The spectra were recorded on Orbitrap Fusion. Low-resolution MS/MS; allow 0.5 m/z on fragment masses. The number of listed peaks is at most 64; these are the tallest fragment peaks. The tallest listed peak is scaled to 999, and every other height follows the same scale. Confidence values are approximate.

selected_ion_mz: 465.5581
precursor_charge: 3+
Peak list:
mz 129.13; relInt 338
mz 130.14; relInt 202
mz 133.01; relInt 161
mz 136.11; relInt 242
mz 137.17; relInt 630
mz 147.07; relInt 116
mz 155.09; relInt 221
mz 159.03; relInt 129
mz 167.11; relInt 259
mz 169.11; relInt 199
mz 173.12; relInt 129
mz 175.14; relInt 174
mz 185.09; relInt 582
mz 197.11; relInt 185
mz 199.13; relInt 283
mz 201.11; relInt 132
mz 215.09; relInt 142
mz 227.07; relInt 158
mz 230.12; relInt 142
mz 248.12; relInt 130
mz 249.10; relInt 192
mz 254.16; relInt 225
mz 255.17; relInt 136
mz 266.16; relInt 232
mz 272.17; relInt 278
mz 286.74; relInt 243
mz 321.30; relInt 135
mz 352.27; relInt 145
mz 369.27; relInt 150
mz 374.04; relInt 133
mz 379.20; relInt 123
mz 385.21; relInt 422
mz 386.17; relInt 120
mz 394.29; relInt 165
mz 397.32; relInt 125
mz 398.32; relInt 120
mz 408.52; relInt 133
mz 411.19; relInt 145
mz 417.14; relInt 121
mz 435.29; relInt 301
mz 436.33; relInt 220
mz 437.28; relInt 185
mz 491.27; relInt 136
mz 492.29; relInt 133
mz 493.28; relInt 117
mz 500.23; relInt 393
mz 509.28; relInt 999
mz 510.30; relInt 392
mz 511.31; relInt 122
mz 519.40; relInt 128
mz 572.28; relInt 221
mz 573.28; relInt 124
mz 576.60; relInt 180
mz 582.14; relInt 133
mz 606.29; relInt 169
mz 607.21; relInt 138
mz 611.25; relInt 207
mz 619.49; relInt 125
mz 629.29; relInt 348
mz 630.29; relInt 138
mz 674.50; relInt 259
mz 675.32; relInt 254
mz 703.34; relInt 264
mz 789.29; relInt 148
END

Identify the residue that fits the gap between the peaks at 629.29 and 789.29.
Delta = 160.00; match: cysteine (C) with carbamidomethylation (residue mass 160.03).

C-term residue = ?
It is arginine (R).

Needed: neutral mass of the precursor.
Using (m/z − 1.00728) × 3, the mass is 1393.652 Da.

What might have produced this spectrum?
VR[+10.0083]QDPC[+57.0215]EDISR[+10.0083]
Probability correct: 0.99
Close rivals: none

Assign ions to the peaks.
y1-H2O	167.11
y1	185.09
b2-H2O	248.12
b2-NH3	249.10
y2-H2O	254.16
b2	266.16
y2	272.17
y3	385.21
y3+i	386.17
b3	394.29
b4-H2O	491.27
y4	500.23
b4	509.28
b4+i	510.30
b5	606.29
y5	629.29
y5+i	630.29
y6	789.29

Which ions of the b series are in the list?
b2, b3, b4 and b5.